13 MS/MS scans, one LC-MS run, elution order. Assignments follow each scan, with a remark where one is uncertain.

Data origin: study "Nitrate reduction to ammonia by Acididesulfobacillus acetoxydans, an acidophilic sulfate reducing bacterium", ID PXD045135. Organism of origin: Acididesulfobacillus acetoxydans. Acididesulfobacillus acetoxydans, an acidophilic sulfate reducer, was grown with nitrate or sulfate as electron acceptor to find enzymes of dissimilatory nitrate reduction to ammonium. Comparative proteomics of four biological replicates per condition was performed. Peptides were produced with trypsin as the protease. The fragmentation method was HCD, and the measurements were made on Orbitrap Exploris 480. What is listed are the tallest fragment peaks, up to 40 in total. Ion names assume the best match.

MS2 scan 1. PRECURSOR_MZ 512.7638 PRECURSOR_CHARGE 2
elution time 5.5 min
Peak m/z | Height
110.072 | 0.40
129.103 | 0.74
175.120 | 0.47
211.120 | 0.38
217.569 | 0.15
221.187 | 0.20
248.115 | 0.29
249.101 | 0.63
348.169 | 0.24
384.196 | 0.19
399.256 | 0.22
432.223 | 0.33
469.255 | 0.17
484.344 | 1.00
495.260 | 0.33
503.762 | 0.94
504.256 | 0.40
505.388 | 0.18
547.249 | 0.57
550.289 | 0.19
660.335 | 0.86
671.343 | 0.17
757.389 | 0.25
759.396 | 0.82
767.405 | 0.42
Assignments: 110.072 -> imm(H) | 175.120 -> y1+ | 248.115 -> b2-H2O+ | 249.101 -> b2-NH3+ | 348.169 -> b3-NH3+ | 432.223 -> y3+ | 503.762 -> precursor-H2O++ | 504.256 -> precursor-NH3++ | 547.249 -> y4+ | 660.335 -> y5+
Peptide: QHVIDQER (99%)
Bond coverage: 4 of 7 | Neutral mass: 1023.513 Da | Order not shown by the fragments: Q1-V3, Q6-E7

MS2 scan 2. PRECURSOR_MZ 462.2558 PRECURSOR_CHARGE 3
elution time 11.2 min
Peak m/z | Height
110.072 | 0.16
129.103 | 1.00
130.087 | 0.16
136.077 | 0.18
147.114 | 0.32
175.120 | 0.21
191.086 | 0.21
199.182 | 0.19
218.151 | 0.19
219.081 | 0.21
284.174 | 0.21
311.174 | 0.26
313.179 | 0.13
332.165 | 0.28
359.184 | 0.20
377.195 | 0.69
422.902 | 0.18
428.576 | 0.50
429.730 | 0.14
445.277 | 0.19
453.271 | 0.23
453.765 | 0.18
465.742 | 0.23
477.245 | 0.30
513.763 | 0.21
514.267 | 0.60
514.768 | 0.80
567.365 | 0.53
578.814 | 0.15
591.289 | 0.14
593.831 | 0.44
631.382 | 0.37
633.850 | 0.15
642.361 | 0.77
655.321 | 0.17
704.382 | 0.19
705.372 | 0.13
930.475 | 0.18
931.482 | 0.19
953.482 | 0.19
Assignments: 129.103 -> y1-H2O+ | 130.087 -> y1-NH3+ | 147.114 -> y1+ | 218.151 -> y2+ | 428.576 -> y12+++ | 445.277 -> y4+ | 593.831 -> y11++ | 631.382 -> y6+ | 633.850 -> y12-NH3++ | 642.361 -> y12++ | 655.321 -> b6+
Peptide: TPDRGQVSVNIAK (90%)
Bond coverage: 7 of 12 | Neutral mass: 1383.746 Da | Order not shown by the fragments: D3-Q6, S8-V9, N10-I11

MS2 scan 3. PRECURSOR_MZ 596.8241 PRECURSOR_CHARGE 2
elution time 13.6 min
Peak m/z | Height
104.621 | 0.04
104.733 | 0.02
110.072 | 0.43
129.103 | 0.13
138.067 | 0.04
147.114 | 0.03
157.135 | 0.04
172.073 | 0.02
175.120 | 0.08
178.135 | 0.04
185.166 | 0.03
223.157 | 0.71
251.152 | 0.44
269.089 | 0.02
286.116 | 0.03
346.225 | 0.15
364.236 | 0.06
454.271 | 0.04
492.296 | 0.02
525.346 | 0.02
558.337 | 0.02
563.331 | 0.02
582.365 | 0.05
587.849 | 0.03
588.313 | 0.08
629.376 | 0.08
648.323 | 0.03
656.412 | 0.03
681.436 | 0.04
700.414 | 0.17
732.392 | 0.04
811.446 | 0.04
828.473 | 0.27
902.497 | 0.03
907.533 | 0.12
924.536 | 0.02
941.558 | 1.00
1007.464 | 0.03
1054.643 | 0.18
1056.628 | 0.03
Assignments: 129.103 -> y1-H2O+ | 147.114 -> y1+ | 172.073 -> b2+ | 269.089 -> b3-NH3+ | 286.116 -> b3+ | 454.271 -> y9++ | 525.346 -> y5+ | 582.365 -> y6+ | 588.313 -> precursor-NH3++ | 681.436 -> y7+ | 907.533 -> y9+
Peptide: NGNPEVGPPAIK (90%)
Bond coverage: 6 of 11 | Neutral mass: 1191.634 Da | Order not shown by the fragments: N1-G2, P4-E5, P8-I11
Looks chimeric with: HILQAANAVVR/2 at m/z 596.36, with 175.120 -> y1+ | 251.152 -> b2+ | 364.236 -> b3+ | 492.296 -> b4+ | 558.337 -> y5+ | 563.331 -> b5+ | 629.376 -> y6+ | 700.414 -> y7+ | 828.473 -> y8+ | 941.558 -> y9+ | 1054.643 -> y10+

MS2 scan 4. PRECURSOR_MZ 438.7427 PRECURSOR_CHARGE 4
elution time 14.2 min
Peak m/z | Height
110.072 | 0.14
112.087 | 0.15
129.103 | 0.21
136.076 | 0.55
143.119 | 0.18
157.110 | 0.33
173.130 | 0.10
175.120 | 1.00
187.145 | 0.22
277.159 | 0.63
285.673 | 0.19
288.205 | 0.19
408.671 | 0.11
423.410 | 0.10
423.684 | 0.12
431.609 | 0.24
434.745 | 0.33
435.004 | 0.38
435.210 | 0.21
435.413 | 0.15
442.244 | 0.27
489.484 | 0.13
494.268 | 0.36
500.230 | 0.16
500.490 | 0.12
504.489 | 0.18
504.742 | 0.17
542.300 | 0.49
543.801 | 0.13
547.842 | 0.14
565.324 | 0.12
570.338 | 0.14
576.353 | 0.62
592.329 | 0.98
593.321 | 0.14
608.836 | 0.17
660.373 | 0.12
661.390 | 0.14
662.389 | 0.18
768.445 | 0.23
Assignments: 110.072 -> imm(H) | 112.087 -> imm(R-NH3) | 157.110 -> y1-H2O+ | 175.120 -> y1+ | 593.321 -> y5-NH3+
Peptide: IKQEIGSASLDQGLHR (50%)
Neutral mass: 1750.942 Da

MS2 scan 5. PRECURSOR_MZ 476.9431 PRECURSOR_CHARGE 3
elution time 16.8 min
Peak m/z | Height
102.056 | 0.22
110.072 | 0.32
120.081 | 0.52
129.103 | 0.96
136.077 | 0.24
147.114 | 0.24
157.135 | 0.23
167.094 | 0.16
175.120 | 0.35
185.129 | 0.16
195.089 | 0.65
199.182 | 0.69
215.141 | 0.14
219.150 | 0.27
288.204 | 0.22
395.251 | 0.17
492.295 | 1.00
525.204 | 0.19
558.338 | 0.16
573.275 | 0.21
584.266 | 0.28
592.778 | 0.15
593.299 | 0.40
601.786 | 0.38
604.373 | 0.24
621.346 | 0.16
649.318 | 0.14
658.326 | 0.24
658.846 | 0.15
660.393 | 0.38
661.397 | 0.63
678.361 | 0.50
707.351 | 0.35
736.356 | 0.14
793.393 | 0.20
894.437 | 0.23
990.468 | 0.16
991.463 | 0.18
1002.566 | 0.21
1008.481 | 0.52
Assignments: 102.056 -> imm(E) | 129.103 -> y1-H2O+ | 147.114 -> y1+ | 157.135 -> a2+ | 185.129 -> b2+ | 604.373 -> y5+ | 1002.566 -> y9+
Peptide: LAEIGQNVLSEKK (90%)
Bond coverage: 4 of 12 | Neutral mass: 1427.807 Da | Order not shown by the fragments: L1-A2, E3-I4, G5-V8, L9-K12
Looks chimeric with: LIGHNTDGEGFIR/3 at m/z 476.92, with 175.120 -> y1+ | 288.204 -> y2+ | 492.295 -> y4+ | 678.361 -> y6+ | 894.437 -> y8+ | 1008.481 -> y9+

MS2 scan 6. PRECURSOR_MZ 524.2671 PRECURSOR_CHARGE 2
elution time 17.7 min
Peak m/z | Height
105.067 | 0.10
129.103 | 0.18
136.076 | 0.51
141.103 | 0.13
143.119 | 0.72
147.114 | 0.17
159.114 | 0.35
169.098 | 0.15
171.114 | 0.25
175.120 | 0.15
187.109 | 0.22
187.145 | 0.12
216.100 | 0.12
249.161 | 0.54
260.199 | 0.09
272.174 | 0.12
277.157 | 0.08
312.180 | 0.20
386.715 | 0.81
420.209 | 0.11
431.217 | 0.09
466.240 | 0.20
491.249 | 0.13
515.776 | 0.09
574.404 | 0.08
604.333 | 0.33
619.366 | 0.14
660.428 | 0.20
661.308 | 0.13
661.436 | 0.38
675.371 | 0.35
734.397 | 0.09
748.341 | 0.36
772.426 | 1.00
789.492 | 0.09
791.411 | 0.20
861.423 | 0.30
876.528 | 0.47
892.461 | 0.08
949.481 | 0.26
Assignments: 159.114 -> a2+ | 169.098 -> b2-H2O+ | 175.120 -> y1+ | 187.109 -> b2+ | 312.180 -> y2+ | 431.217 -> y7++ | 661.308 -> y5+ | 748.341 -> y6+ | 861.423 -> y7+
Peptide: SVLSSFDHR (99%)
Bond coverage: 5 of 8 | Neutral mass: 1046.520 Da | Order not shown by the fragments: S1-V2, S5-D7
Looks chimeric with: YLPALASGEK/2 at m/z 524.79, with 147.114 -> y1+ | 277.157 -> b2+ | 420.209 -> y4+ | 491.249 -> y5+ | 604.333 -> y6+ | 675.371 -> y7+ | 772.426 -> y8+

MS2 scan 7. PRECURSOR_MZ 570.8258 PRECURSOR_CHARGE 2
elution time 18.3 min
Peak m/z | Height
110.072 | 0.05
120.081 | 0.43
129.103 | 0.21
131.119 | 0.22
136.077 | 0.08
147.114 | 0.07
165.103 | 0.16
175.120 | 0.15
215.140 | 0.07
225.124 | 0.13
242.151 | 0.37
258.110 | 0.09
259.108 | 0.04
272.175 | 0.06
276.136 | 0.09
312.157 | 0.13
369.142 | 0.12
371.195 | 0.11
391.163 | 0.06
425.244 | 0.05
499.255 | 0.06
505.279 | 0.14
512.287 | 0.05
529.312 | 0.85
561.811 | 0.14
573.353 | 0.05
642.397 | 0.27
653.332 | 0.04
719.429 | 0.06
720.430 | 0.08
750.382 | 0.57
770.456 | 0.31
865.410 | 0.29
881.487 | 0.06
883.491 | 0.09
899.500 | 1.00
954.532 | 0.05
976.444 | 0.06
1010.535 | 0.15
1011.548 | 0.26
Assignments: 175.120 -> y1+ | 225.124 -> b2-NH3+ | 242.151 -> b2+ | 258.110 -> int. QE | 371.195 -> b3+ | 499.255 -> b4+ | 505.279 -> y9-H2O++ | 512.287 -> y5-NH3+ | 529.312 -> y5+ | 642.397 -> y6+ | 770.456 -> y7+ | 881.487 -> y8-H2O+ | 899.500 -> y8+ | 1010.535 -> y9-NH3+
Peptide: LQEQLPSGIR (99%)
Bond coverage: 5 of 9 | Neutral mass: 1139.637 Da | Order not shown by the fragments: L1-Q2, P6-I9
Looks chimeric with: FQDPYESVR/2 at m/z 570.77, with 276.136 -> b2+ | 391.163 -> b3+ | 653.332 -> y5+ | 750.382 -> y6+ | 865.410 -> y7+

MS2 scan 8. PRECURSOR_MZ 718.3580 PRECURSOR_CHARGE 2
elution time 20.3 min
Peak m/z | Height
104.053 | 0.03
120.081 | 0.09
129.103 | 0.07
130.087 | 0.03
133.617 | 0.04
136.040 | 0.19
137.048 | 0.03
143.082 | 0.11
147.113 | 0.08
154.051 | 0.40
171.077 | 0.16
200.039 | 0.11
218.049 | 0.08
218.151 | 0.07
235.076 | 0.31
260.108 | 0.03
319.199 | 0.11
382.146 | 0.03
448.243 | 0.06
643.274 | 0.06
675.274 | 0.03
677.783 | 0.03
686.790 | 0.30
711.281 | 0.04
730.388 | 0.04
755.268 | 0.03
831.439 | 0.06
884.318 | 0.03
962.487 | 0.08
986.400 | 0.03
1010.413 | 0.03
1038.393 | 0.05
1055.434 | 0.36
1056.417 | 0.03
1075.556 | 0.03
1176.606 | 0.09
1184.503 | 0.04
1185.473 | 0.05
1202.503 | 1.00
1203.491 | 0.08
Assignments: 104.053 -> imm(M) | 260.108 -> b2+ | 730.388 -> y7+ | 831.439 -> y8+ | 962.487 -> y9+ | 1075.556 -> y10+ | 1176.606 -> y11+
Peptide: MQTLMTGNEAIAR (90%)
Bond coverage: 5 of 12 | Neutral mass: 1434.701 Da | Order not shown by the fragments: M1-Q2, G7-R13

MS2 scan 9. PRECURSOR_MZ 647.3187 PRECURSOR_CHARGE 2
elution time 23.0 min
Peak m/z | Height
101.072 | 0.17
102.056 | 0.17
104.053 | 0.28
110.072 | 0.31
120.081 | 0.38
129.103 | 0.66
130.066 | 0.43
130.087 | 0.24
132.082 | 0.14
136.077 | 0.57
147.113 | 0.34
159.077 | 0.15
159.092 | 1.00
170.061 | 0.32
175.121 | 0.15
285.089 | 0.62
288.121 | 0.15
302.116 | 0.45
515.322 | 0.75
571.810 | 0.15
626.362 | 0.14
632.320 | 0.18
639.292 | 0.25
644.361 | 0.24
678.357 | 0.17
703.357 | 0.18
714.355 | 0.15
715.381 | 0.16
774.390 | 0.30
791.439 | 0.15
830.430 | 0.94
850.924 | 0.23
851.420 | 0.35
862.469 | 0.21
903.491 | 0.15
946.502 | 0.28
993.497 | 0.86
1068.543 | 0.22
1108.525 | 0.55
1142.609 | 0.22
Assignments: 102.056 -> imm(E) | 104.053 -> imm(M) | 129.103 -> y1-H2O+ | 130.087 -> y1-NH3+ | 147.113 -> y1+ | 678.357 -> y6+ | 791.439 -> y7+ | 862.469 -> y8+
Peptide: MNGEALGMIETK (90%)
Bond coverage: 4 of 11 | Neutral mass: 1292.623 Da | Order not shown by the fragments: M1-E4, G7-T11

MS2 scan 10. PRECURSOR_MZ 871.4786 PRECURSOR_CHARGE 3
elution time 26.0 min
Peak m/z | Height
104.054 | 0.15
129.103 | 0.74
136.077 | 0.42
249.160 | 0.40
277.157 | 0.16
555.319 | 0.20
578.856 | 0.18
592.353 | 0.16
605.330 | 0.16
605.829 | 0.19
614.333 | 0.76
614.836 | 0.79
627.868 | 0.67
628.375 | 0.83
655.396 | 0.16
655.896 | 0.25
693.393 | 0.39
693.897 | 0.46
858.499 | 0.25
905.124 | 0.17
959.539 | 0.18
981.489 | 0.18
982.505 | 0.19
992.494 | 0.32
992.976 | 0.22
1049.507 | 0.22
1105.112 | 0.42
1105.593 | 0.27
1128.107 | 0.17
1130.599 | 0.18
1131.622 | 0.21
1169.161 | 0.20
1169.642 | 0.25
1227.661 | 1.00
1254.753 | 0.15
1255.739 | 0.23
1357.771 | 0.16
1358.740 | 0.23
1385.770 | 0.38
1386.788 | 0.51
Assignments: 104.054 -> imm(M) | 129.103 -> y1-H2O+ | 136.077 -> imm(Y) | 249.160 -> a2+ | 277.157 -> b2+ | 592.353 -> b11++ | 605.330 -> y12-H2O++ | 605.829 -> y12-NH3++ | 614.333 -> y12++ | 614.836 -> y12++ M+1 | 627.868 -> b12++ | 628.375 -> b12++ M+1 | 693.393 -> b13++ | 693.897 -> b13++ M+1 | 858.499 -> y8+ | 959.539 -> y9+ | 1130.599 -> y11+ | 1227.661 -> y12+ | 1254.753 -> b12+ | 1385.770 -> b13+
Peptide: YLKGQGRPLAVAMPGNTAEVAEIVK (90%)
Bond coverage: 7 of 24 | Neutral mass: 2611.414 Da | Order not shown by the fragments: Y1-L2, K3-V11, G15-N16, A18-K25

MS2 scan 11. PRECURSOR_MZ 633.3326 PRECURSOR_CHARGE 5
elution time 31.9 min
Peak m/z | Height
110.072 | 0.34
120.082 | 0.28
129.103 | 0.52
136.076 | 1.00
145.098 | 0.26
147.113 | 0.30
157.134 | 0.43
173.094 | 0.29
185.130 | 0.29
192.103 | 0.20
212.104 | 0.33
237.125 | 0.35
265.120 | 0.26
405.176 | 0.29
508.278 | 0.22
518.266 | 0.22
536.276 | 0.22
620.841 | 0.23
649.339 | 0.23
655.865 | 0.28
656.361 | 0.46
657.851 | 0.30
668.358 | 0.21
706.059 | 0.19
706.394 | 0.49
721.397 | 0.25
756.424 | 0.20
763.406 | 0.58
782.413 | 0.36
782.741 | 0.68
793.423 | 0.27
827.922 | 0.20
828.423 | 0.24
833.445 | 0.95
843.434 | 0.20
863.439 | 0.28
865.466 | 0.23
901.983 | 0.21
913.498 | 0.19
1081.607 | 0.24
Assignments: 110.072 -> imm(H) | 120.082 -> imm(F) | 129.103 -> y1-H2O+ | 136.076 -> imm(Y) | 147.113 -> y1+ | 157.134 -> int. AL-CO | 185.130 -> int. AL | 212.104 -> int. PN | 237.125 -> a2+ | 265.120 -> b2+ | 405.176 -> b4-H2O+ | 508.278 -> a5+ | 518.266 -> b5-H2O+ | 536.276 -> b5+ | 620.841 -> y9++ | 649.339 -> y10++ | 668.358 -> y17+++ | 706.059 -> y18+++ | 763.406 -> y20+++ | 833.445 -> y14++ | 901.983 -> y15++
Peptide: YTSALPNQGDLSLHPIGTGPFMFKEWKK (90%)
Bond coverage: 10 of 27 | Neutral mass: 3161.627 Da | Order not shown by the fragments: Y1-T2, S3-L5, P6-Q8, G9-D10, S12-L13, P15-T18, P20-K27

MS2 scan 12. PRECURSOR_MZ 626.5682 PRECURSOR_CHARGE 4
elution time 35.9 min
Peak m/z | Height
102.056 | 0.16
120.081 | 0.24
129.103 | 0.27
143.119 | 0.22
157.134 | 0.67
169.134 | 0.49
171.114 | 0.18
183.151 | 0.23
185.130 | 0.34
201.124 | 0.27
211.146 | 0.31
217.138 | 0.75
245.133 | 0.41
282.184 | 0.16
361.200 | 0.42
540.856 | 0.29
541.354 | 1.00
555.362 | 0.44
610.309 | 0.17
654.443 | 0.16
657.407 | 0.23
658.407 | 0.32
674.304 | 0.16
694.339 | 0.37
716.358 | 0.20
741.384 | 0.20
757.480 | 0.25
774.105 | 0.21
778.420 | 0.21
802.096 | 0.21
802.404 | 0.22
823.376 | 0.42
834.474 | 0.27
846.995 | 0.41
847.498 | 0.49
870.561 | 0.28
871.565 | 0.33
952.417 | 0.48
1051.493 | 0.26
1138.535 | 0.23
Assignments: 102.056 -> imm(E) | 120.081 -> imm(F) | 217.138 -> a2+ | 245.133 -> b2+ | 610.309 -> y5-CH4SO+ | 674.304 -> y5+
Peptide: IMLANEEAQKIIAEFQSM(+15.99)QHR (60%)
Neutral mass: 2502.244 Da

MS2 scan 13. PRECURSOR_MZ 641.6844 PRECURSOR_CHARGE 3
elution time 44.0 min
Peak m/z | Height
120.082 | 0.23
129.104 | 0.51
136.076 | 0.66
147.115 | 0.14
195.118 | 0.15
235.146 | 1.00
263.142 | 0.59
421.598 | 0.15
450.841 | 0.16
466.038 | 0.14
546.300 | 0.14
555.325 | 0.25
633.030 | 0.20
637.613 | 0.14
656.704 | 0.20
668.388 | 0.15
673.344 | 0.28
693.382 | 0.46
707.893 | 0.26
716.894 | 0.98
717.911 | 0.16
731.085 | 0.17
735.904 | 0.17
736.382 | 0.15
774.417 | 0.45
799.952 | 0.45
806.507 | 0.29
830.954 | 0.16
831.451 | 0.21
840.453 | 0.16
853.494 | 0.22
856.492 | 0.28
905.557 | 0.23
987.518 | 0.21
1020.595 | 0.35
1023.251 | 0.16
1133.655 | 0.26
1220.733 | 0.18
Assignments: 120.082 -> imm(F) | 136.076 -> imm(Y) | 235.146 -> a2+ | 263.142 -> b2+ | 707.893 -> y13-H2O++ | 716.894 -> y13++ | 774.417 -> y14++ | 806.507 -> y7+ | 830.954 -> y15++ | 831.451 -> y15++ M+1 | 905.557 -> y8+ | 1020.595 -> y9+ | 1133.655 -> y10+
Peptide: VYIDPDSLDVSFKVIGR (90%)
Bond coverage: 7 of 16 | Neutral mass: 1922.031 Da | Order not shown by the fragments: V1-Y2, P5-S7, S11-R17